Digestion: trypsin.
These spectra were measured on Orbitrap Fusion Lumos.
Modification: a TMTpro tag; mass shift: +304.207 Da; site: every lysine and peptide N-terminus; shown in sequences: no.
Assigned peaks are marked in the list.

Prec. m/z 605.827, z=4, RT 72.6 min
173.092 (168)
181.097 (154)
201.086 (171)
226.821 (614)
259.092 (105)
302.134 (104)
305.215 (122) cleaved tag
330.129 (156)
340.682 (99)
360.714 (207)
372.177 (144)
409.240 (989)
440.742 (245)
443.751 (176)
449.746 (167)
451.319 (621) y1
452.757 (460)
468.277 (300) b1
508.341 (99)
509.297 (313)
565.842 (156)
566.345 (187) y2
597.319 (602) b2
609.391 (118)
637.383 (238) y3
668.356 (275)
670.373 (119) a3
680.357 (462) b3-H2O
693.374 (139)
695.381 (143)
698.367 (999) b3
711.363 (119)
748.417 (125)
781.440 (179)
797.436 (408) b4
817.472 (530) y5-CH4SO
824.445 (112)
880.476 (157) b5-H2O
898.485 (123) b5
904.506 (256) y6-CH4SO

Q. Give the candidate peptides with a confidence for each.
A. YETVTAQELLSPM[Oxidation]ADK
Probability correct: 99%